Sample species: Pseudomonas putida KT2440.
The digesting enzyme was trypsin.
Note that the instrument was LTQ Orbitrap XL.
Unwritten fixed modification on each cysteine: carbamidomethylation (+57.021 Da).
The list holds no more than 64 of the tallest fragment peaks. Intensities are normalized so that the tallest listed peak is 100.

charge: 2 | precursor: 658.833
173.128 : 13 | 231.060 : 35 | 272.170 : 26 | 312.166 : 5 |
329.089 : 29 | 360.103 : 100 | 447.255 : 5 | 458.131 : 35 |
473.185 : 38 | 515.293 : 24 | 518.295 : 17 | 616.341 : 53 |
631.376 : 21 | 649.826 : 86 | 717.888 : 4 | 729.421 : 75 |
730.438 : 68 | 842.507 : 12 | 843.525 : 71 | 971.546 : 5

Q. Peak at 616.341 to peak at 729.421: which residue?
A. A difference of 113.080 is observed; it matches leucine or isoleucine (L/I), residue mass 113.084.

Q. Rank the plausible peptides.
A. QGCEILTSGVPR
Conf.: very strong

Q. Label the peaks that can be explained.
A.
ion	m/z
y(2)	272.170
b(3)-NH3	329.089
b(4)-NH3	458.131
y(5)	515.293
y(6)	616.341
p-H2O 2+	649.826
y(7)	729.421
y(8)	842.507
y(9)	971.546
Likely interfering peptide: DDEIIVIAGKDK/2 at m/z 658.36, with b(2) 231.060, b(3) 360.103, y(4) 447.255, b(4) 473.185, y(5) 518.295, y(6) 631.376, y(7) 730.438, y(8) 843.525